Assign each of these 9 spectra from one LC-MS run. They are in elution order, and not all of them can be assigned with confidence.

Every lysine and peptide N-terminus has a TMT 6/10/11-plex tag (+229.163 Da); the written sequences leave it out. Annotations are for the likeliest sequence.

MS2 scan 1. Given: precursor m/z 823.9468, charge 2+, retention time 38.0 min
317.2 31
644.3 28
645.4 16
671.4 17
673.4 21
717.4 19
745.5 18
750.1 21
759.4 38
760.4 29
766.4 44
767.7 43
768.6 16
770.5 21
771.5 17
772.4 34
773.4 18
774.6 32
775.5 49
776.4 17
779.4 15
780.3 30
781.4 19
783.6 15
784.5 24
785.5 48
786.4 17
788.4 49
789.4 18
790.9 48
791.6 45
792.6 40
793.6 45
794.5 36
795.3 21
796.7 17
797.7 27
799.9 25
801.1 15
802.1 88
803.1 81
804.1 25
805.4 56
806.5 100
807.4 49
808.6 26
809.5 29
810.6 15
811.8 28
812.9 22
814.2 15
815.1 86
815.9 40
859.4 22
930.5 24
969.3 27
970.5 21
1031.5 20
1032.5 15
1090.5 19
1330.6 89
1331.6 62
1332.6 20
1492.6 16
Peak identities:
673.4	y7+
772.4	y8+
859.4	y9+
930.5	y10+
1031.5	y11+
1330.6	y14+
317.2	b1+
717.4	b5+
788.4	b6+
770.5	b6-H2O+
815.1	precursor-H2O++
773.4	y8+ M+1
789.4	b6+ M+1
1032.5	y11+ M+1
1331.6	y14+ M+1
ID: SPTTTASVSATAAPR, 0.90

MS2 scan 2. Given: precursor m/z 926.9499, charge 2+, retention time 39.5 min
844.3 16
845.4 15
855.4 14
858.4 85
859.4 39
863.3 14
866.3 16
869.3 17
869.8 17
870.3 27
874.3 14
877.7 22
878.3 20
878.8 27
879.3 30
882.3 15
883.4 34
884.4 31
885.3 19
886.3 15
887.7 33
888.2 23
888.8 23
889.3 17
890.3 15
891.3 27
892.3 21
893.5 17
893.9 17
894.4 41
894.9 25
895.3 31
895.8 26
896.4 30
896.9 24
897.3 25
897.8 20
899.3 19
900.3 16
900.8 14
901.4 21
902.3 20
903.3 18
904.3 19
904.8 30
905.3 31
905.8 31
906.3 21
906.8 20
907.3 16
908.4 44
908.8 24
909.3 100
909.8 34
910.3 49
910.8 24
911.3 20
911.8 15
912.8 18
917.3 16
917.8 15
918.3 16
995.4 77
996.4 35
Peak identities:
995.4	y9+
858.4	b6+
859.4	b6+ M+1
996.4	y9+ M+1
ID: AQENADASTNVNFSR, 0.60; else something unlisted, 0.40

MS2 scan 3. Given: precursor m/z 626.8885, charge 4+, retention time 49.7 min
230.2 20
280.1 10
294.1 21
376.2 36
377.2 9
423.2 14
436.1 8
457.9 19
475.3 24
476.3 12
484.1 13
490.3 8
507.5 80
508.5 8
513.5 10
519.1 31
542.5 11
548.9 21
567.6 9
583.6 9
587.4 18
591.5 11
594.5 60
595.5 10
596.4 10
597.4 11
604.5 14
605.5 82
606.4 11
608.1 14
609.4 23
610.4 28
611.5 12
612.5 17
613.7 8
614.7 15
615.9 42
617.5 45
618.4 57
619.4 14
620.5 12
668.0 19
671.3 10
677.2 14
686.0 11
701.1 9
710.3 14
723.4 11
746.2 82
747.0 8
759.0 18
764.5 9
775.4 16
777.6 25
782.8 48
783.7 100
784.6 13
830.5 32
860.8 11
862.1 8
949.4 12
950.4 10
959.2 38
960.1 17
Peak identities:
376.2	y1+
594.5	y12+++
587.4	b1+
475.3	b4++
519.1	b5++
377.2	y1+ M+1
ID: KHQPSVPKAEEPLK, 0.65; else KPTLDKPSPETFVK via the M+1 peak, 0.15; else something unlisted, 0.20

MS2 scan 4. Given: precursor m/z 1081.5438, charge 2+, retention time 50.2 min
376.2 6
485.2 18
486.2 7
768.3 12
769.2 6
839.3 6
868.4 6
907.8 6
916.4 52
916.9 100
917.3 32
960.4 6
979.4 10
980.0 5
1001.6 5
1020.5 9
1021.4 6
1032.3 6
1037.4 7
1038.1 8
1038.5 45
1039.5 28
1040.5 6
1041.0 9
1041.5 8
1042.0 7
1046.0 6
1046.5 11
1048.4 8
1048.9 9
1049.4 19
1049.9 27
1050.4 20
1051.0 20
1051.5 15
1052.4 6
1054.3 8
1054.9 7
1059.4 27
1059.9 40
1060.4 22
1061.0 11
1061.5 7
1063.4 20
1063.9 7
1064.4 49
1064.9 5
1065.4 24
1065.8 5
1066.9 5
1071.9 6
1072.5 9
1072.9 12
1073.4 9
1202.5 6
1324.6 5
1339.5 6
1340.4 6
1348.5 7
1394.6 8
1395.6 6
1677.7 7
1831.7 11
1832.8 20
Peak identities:
485.2	y3+
768.3	y6+
839.3	y7+
1202.5	y10+
1339.5	y11+
1831.7	y16+
916.9	y16++
960.4	b7+
1394.6	b11+
1677.7	b14+
486.2	y3+ M+1
769.2	y6+ M+1
1395.6	b11+ M+1
ID: TPPGLQHEYAAPADYFR, 0.90

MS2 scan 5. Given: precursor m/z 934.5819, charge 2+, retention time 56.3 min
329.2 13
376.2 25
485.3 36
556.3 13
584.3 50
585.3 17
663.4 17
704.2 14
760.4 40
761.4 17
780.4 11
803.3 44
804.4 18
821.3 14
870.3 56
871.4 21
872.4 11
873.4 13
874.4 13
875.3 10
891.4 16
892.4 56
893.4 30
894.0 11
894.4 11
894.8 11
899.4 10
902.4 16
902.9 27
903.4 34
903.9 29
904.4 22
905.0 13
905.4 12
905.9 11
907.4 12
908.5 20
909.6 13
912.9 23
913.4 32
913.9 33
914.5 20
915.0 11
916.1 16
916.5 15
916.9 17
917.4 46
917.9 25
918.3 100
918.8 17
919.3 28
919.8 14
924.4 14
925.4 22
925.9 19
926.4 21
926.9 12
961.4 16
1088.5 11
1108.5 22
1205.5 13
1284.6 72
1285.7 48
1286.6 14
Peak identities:
376.2	y1+
760.4	y5+
873.4	y6+
1088.5	y9+
1284.6	y11+
329.2	b1+
485.3	b3+
584.3	b4+
780.4	b6+
924.4	b8+
1108.5	b10+
556.3	a4+
663.4	y4+ or b5-H2O+
925.4	precursor-H2O++
585.3	b4+ M+1
761.4	y5+ M+1
1285.7	y11+ M+1
ID: VVGVPVGSALPSTVK, 0.99

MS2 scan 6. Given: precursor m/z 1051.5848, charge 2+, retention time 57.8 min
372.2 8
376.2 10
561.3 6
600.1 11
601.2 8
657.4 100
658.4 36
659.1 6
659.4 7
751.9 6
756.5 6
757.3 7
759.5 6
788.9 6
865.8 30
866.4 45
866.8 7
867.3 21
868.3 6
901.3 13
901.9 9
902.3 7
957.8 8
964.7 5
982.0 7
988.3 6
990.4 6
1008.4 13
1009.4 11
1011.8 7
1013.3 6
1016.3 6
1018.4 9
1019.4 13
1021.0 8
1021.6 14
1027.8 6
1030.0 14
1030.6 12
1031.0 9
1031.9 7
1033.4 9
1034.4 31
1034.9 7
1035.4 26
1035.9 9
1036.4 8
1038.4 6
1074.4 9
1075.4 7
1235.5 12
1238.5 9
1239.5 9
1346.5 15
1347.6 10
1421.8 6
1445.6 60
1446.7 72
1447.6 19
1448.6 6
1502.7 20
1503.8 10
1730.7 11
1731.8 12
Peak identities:
376.2	y1+
657.4	y4+
756.5	y5+
990.4	y7+
1238.5	y9+
788.9	y13++
1730.7	y15+
866.4	y15++
901.3	y16++
372.2	b2+
1346.5	b12+
1445.6	b13+
658.4	y4+ M+1
1347.6	b12+ M+1
1731.8	y15+ M+1
ID: AAPGPGPSTFSFVPPSK, 0.99

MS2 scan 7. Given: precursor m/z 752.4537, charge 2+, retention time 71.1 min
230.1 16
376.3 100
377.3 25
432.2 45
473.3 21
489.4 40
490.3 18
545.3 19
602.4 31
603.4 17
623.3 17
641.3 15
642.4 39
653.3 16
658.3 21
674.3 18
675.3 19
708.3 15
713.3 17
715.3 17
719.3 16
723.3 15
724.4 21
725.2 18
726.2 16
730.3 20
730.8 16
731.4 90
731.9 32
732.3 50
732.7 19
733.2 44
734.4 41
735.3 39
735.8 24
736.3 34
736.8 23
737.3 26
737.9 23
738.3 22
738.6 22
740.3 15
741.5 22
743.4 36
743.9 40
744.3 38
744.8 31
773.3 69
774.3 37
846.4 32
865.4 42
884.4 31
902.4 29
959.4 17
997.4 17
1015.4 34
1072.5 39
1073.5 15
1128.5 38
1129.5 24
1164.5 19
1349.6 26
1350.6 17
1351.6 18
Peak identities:
376.3	y1+
489.4	y2+
602.4	y3+
731.4	y4+
846.4	y5+
959.4	y6+
1072.5	y7+
432.2	b2+
545.3	b3+
658.3	b4+
773.3	b5+
902.4	b6+
1015.4	b7+
1128.5	b8+
713.3	y4-H2O+
884.4	b6-H2O+
997.4	b7-H2O+
743.4	precursor-H2O++
744.3	precursor-NH3++
377.3	y1+ M+1
490.3	y2+ M+1
774.3	b5+ M+1
1073.5	y7+ M+1
1129.5	b8+ M+1
ID: SDLLDELIK, 0.99

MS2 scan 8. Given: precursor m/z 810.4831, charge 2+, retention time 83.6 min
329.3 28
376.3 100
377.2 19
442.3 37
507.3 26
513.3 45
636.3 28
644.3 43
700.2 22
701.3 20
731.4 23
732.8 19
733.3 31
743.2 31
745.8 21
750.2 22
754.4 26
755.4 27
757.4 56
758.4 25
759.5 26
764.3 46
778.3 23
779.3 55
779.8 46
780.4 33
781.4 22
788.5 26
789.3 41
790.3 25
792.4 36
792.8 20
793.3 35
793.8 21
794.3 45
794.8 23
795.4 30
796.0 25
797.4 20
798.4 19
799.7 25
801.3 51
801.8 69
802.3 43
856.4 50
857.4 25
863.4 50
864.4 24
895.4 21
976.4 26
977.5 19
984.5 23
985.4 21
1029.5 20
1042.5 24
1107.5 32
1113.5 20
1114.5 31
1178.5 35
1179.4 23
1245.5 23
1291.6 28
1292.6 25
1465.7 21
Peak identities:
376.3	y1+
507.3	y2+
636.3	y3+
764.3	y4+
863.4	y5+
976.4	y6+
1107.5	y7+
1178.5	y8+
1291.6	y9+
329.3	b1+
442.3	b2+
513.3	b3+
644.3	b4+
757.4	b5+
856.4	b6+
984.5	b7+
1113.5	b8+
801.3	precursor-H2O++
377.2	y1+ M+1
758.4	b5+ M+1
857.4	b6+ M+1
864.4	y5+ M+1
977.5	y6+ M+1
1179.4	y8+ M+1
1292.6	y9+ M+1
ID: VLAMLVQEMK, 0.99

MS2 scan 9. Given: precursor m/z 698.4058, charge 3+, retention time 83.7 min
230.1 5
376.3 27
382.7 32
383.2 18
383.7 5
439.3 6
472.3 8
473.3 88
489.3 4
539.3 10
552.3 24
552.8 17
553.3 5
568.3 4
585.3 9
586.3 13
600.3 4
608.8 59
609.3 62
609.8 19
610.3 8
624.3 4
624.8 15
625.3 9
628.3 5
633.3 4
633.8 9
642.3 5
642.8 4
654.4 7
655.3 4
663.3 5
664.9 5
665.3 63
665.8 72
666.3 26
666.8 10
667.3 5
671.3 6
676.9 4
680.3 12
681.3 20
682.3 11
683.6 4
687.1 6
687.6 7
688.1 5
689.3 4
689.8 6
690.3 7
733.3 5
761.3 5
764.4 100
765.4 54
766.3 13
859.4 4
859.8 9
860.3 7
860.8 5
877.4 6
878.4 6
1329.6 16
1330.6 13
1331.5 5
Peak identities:
376.3	y1+
489.3	y2+
764.4	y4+
382.7	y4++
877.4	y5+
439.3	y5++
600.3	b4+
878.4	b6+
552.3	b8++
609.3	b9++
1329.6	b10+
665.3	b10++
859.8	b13++
472.3	y2-NH3+
765.4	y4+ M+1
ID: SLLGYDPQILQM(ox)LK, 0.90; else LFADAVQELLPQYK, 0.05

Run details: Material from Homo sapiens was analysed. The digestion used trypsin. Mass spectrometer LTQ Orbitrap, fragmentation CID. Fragment tolerance: 0.5 m/z.